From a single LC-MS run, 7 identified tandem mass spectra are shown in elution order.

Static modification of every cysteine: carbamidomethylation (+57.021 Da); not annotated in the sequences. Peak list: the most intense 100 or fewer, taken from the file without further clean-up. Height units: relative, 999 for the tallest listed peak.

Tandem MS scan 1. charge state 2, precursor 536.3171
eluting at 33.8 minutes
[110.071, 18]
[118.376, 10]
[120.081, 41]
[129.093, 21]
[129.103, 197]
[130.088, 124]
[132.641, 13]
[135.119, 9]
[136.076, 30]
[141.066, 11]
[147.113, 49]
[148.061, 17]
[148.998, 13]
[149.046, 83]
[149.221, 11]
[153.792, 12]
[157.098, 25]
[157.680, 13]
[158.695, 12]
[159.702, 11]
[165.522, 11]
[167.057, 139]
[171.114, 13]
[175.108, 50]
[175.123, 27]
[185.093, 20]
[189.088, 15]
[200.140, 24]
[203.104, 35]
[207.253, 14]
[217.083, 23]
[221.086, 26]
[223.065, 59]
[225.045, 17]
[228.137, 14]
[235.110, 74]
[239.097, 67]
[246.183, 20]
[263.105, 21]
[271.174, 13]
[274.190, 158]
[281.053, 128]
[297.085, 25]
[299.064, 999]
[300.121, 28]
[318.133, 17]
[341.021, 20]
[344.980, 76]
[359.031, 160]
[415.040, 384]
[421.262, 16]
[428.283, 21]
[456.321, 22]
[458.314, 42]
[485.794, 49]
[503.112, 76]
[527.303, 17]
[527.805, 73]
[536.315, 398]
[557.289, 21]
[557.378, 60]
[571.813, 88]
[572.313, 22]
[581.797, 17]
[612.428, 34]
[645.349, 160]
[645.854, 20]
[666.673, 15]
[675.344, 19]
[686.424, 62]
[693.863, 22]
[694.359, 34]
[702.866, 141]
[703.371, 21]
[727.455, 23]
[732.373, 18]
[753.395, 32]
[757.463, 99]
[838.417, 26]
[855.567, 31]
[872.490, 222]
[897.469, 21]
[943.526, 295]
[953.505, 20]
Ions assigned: y1 +R at 175.123, y4 +AVL at 458.314, y5 +V at 557.378, y6 +E at 686.424, y7 +A at 757.463, y8 +D at 872.490, y9 +A at 943.526, b2 +KA at 200.140, y2-NH3 at 271.174, p-NH3(2+) at 527.805, p(2+) at 536.315
Best hit: KADAEVAVLR - confident, 99%

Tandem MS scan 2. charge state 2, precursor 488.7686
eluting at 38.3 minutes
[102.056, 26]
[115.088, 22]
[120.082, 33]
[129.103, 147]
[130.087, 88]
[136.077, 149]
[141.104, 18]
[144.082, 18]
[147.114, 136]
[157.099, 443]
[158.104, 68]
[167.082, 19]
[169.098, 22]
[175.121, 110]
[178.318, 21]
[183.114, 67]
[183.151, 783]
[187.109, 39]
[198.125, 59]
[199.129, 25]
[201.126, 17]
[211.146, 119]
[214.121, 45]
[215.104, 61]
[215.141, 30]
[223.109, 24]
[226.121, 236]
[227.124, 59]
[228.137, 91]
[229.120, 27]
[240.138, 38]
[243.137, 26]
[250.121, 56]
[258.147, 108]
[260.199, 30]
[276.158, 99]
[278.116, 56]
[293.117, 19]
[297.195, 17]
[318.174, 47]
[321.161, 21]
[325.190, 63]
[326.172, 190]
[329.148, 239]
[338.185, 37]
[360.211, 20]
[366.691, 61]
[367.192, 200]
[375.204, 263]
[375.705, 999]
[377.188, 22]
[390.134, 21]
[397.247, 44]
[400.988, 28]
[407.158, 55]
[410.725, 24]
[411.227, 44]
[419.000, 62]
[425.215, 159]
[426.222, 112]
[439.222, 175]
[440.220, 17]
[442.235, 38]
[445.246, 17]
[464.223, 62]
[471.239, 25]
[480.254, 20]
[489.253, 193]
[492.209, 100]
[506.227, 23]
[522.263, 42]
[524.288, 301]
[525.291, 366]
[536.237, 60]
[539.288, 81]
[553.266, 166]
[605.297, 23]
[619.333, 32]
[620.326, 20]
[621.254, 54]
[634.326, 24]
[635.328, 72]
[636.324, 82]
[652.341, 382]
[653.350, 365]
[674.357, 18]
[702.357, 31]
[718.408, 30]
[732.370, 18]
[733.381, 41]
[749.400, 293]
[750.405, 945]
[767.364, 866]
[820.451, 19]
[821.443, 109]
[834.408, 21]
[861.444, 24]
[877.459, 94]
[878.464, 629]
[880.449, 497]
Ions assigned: y1 +R at 175.121, y2 +Y at 338.185, y3 +S at 425.215, y4 +V at 524.288, y5 +Q at 652.341, y6 +P at 749.400, y6(2+) at 375.204, y7(2+) +A at 410.725, y8 +G at 877.459, b2 +VG at 157.099, b3 +A at 228.137, b4 +P at 325.190, y2-NH3 at 321.161, y5-NH3 at 635.328, y6-NH3 at 732.370, y6-NH3(2+) at 366.691, a2 at 129.103, a4 at 297.195, p-NH3(2+) at 480.254, int(GAP) at 226.121, imm. Y at 136.077, b2 isotope at 158.104, int(GAP) isotope at 227.124
Best hit: VGAPQVSYR - confident, 99%

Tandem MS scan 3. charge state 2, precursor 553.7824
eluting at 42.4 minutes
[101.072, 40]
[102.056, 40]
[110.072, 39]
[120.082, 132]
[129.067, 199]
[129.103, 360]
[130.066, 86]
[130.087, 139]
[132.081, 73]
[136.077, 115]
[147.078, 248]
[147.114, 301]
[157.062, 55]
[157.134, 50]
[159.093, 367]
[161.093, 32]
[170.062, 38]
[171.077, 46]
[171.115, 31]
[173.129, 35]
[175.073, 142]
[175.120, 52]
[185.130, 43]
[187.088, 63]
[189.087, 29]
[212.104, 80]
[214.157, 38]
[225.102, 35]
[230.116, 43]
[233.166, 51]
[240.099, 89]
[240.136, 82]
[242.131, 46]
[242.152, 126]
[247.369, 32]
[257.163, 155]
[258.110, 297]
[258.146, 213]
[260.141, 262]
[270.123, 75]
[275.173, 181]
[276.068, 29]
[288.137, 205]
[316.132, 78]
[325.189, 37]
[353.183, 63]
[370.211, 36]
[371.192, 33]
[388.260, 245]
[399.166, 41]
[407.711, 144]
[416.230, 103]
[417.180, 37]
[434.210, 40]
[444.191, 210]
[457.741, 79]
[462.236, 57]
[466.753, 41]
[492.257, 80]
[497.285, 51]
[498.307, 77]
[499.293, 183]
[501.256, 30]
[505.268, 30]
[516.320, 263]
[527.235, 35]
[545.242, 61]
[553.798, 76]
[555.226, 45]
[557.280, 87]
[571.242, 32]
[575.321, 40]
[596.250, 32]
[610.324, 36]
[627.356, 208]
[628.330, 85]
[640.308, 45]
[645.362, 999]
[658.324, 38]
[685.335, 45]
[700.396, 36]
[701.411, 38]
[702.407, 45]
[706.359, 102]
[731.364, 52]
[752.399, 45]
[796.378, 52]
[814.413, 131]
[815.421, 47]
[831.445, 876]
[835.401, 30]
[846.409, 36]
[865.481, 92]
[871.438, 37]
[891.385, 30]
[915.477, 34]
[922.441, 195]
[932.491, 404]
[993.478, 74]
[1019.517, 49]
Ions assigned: y1 +K at 147.114, y2 +Q at 275.173, y3 +L at 388.260, y4 +Q at 516.320, y5 +E at 645.362, y6 +W at 831.445, y6(2+) at 416.230, y7 +T at 932.491, y7(2+) at 466.753, y8 +S at 1019.517, b2 +SS at 175.073, y1-H2O at 129.103, y1-NH3 at 130.087, y2-H2O at 257.163, y2-NH3 at 258.146, y4-H2O at 498.307, y4-NH3 at 499.293, y5-H2O at 627.356, y5-NH3 at 628.330, y6-NH3 at 814.413, y6-NH3(2+) at 407.711, y7-H2O(2+) at 457.741, y8-H2O(2+) at 501.256, b2-H2O at 157.062, b3-H2O at 258.110, b4-H2O at 444.191, a2 at 147.078, int(ST-CO) at 161.093, int(ST-H2O) at 171.077, int(ST) at 189.087, int(QL-CO) at 214.157, int(QL) at 242.152, int(TW-CO) at 260.141, int(TW) at 288.137, int(WE) at 316.132, int(QLQ) at 370.211, int(TWE) at 417.180, int(TWEQ) at 545.242, int(WEQL) at 557.280, imm. Q at 101.072, imm. E at 102.056, imm. W at 159.093, y6-NH3 isotope at 815.421
Best hit: SSTWEQLQK - confident, 99%

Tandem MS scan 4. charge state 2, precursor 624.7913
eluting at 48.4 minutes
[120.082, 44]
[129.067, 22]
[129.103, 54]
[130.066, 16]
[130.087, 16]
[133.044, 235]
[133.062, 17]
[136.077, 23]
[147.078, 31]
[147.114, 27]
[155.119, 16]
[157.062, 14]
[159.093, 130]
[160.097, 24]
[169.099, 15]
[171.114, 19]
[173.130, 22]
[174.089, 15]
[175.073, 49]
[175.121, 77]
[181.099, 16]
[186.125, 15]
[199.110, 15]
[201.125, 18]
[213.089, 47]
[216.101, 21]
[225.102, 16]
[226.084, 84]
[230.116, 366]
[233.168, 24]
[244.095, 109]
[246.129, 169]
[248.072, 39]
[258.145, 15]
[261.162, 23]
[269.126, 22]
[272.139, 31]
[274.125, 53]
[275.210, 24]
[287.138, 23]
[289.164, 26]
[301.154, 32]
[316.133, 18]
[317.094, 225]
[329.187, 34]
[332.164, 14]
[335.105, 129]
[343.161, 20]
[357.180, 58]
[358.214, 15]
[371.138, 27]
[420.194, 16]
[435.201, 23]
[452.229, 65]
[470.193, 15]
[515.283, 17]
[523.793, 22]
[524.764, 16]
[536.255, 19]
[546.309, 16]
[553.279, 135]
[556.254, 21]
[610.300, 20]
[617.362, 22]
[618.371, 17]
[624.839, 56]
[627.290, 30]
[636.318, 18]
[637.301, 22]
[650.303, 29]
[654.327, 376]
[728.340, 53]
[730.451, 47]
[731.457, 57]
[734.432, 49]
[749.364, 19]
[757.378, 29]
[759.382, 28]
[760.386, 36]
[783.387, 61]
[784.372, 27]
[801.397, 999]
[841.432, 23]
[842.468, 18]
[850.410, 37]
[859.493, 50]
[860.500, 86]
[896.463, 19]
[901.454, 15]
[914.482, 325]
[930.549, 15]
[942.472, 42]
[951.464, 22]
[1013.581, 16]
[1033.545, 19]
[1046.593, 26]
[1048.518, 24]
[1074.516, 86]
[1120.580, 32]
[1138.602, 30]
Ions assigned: y1 +R at 175.121, y2 +N at 289.164, y3 +Y at 452.229, y4 +T at 553.279, y5 +T at 654.327, y6 +F at 801.397, y7 +I at 914.482, y8 +C at 1074.516, b2 +SS at 175.073, b3 +C at 335.105, y2-NH3 at 272.139, y3-NH3 at 435.201, y4-NH3 at 536.255, y5-H2O at 636.318, y5-NH3 at 637.301, y6-H2O at 783.387, y6-NH3 at 784.372, y7-H2O at 896.463, b2-H2O at 157.062, b3-H2O at 317.094, a2 at 147.078, int(IF-CO) at 233.168, int(CI-CO) at 246.129, int(SC) at 248.072, int(IF) at 261.162, int(CI) at 274.125, imm. F at 120.082, imm. C(cam) at 133.044, imm. Y at 136.077
Best hit: SSCIFTTYNR - confident, 99%

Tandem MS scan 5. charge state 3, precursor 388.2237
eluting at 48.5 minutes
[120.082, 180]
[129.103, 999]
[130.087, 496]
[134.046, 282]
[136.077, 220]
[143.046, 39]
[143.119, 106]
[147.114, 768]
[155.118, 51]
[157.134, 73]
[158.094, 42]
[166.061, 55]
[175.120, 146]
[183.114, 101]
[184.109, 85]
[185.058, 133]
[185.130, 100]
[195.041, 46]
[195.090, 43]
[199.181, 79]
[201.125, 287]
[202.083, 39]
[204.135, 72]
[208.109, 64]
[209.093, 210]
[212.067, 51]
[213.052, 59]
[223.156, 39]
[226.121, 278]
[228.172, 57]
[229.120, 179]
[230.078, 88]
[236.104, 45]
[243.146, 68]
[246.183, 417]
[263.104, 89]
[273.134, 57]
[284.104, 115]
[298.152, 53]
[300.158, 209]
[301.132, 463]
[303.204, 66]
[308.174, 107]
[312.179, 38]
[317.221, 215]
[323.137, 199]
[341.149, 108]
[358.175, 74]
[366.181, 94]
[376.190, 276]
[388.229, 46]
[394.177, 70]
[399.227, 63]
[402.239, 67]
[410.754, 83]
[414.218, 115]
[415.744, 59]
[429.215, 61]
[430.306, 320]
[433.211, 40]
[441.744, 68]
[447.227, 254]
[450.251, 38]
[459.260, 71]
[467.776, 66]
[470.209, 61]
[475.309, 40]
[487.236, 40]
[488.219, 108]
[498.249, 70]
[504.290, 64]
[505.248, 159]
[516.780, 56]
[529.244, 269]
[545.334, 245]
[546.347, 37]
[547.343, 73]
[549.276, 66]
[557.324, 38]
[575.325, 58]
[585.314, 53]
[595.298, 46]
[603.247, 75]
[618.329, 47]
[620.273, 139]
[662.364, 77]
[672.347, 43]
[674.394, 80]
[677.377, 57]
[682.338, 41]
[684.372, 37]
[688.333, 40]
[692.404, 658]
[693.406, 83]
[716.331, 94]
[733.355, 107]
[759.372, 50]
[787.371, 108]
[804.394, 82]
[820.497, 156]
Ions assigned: y1 +K at 147.114, y2 +V at 246.183, y3 +A at 317.221, y4 +L at 430.306, y5 +D at 545.334, y6 +F at 692.404, y7 +K at 820.497, y7(2+) at 410.754, y8(2+) +N at 467.776, b2 +ID at 229.120, b5 +NKF at 618.329, b6 +D at 733.355, y1-H2O at 129.103, y1-NH3 at 130.087, y2-H2O at 228.172, y6-H2O at 674.394, y7-NH3(2+) at 402.239, y8-NH3(2+) at 459.260, y9-NH3(2+) at 516.780, b6-NH3 at 716.331, b6-H2O(2+) at 358.175, a2 at 201.125, int(DLA) at 300.158, int(FDL) at 376.190, int(DLAV) at 399.227, int(FDLA) at 447.227, int(KFDL) at 504.290, int(DNKF) at 505.248, imm. F at 120.082, y6 isotope at 693.406
Best hit: IDNKFDLAVK - confident, 99%

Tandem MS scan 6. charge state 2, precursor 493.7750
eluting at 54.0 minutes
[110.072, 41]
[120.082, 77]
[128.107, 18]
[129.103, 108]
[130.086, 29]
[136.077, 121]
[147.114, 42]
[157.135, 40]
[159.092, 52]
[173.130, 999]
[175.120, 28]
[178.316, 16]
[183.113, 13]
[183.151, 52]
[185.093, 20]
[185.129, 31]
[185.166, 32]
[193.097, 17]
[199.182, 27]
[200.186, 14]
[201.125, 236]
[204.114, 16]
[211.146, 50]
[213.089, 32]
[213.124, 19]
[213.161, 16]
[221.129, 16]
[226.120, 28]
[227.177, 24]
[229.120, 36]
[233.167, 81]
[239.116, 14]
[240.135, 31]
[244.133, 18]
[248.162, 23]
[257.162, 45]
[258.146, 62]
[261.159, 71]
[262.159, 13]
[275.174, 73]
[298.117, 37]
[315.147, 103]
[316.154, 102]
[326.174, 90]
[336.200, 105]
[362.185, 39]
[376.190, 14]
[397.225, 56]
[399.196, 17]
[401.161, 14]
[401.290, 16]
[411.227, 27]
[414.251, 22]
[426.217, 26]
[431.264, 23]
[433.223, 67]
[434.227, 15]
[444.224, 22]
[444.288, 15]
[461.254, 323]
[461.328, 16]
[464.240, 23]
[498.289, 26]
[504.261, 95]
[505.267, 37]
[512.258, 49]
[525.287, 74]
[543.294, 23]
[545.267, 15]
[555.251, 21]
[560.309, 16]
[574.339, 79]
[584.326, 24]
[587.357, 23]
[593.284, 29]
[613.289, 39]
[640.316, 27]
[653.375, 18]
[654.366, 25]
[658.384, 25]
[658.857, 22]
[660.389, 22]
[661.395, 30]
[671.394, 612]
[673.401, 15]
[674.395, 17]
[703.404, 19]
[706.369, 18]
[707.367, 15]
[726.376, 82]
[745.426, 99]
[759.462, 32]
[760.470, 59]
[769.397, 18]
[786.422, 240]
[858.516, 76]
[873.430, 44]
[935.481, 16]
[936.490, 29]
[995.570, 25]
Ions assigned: y1 +K at 147.114, y2 +Q at 275.174, y3 +W at 461.254, y4 +I at 574.339, y5 +P at 671.394, y5(2+) at 336.200, y6 +D at 786.422, b2 +SL at 201.125, y1-H2O at 129.103, y1-NH3 at 130.086, y2-H2O at 257.162, y2-NH3 at 258.146, y3-NH3 at 444.224, y5-NH3 at 654.366, y6-NH3 at 769.397, b2-H2O at 183.113, a2 at 173.130, int(PI-CO) at 183.151, int(DP-CO) at 185.093, int(PI) at 211.146, int(DP) at 213.089, int(LD) at 229.120, int(WQ) at 315.147, int(LDP) at 326.174, int(PIW) at 397.225, int(DPIW) at 512.258, int(PIWQ) at 525.287, imm. W at 159.092
Best hit: SLDPIWQK - confident, 99%
Looks chimeric with: YGYTHLSAGELLR, charge 3, m/z 493.93; its peaks: y1 at 175.120, y3 at 401.290, y5 at 587.357, y7 at 745.426, y8 at 858.516, y9 at 995.570

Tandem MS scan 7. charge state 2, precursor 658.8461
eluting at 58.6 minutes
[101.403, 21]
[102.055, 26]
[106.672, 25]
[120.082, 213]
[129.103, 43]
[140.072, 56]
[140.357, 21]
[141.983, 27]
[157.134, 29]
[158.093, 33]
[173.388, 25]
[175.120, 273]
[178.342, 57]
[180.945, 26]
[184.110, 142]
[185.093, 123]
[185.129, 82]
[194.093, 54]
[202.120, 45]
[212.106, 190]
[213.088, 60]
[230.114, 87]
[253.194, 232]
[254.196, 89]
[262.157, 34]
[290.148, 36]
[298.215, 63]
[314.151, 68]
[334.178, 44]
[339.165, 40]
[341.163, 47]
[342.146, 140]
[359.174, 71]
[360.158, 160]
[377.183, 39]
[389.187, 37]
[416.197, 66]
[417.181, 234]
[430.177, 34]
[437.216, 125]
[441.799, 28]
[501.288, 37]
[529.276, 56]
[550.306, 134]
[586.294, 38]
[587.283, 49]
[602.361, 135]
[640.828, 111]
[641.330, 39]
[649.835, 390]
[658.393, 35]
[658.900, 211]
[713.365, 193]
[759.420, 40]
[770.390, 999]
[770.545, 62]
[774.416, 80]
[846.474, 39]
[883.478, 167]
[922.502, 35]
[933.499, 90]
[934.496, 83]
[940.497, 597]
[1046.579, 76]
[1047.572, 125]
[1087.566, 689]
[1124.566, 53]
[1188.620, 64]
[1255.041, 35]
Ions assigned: y1 +R at 175.120, y2 +D at 290.148, y3 +F at 437.216, y4 +L at 550.306, y5 +Y at 713.365, y6 +G at 770.390, y7 +L at 883.478, y8 +G at 940.497, y9 +F at 1087.566, y10 +T at 1188.620, b2 +QT at 230.114, b3 +F at 377.183, y1-NH3 at 158.093, y8-H2O at 922.502, b2-H2O at 212.106, b2-NH3 at 213.088, b3-H2O at 359.174, b3-NH3 at 360.158, b4-H2O at 416.197, b4-NH3 at 417.181, b5-H2O at 529.276, b6-H2O at 586.294, b6-NH3 at 587.283, b10-H2O at 1124.566, a2 at 202.120, p-H2O(2+) at 649.835, int(LGY) at 334.178, imm. F at 120.082
Best hit: QTFGLGYLFDR - fairly confident, 90%

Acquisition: Proteins were proteolysed with trypsin. Instrument: Orbitrap Fusion Lumos; fragmentation: HCD.